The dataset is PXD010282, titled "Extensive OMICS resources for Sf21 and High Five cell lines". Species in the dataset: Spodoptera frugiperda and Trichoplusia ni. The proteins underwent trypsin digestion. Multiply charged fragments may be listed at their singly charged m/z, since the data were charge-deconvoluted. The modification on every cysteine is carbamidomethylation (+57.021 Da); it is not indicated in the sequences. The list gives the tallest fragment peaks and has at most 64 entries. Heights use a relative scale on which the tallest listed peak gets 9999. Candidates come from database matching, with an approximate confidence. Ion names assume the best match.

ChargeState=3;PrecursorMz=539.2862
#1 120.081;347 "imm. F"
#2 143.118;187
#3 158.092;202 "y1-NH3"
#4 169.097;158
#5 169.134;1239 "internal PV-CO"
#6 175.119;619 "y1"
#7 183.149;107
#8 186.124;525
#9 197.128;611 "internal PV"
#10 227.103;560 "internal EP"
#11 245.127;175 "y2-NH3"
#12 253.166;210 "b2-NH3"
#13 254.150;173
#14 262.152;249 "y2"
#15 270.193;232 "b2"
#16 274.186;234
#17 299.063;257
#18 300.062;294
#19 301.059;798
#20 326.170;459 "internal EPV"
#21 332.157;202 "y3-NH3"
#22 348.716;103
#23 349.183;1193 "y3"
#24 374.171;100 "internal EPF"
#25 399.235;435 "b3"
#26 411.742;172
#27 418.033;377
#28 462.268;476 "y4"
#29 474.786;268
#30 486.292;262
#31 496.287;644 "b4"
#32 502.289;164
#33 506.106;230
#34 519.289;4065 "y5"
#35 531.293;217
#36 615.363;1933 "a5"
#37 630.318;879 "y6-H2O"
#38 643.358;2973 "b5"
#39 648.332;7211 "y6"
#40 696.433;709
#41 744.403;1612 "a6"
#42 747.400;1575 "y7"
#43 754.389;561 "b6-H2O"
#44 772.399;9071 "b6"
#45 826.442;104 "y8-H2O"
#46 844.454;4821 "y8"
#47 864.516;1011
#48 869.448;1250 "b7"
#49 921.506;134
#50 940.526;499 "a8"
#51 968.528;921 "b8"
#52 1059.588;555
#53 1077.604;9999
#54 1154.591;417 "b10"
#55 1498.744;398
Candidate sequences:
#1 IREPFEPVEGISSR | 0.99
Modifications: none | Chemical formula: C71H114N20O23 | Bond coverage: 12 of 13 | Source protein: Protein bark beetle isoform X1 (LOC113497470, A0A7E5VX16) | Position in protein: 792-805 | Taxon: Trichoplusia ni | Measured neutral mass: 1614.837 Da | Residues the ladder does not order: I1-R2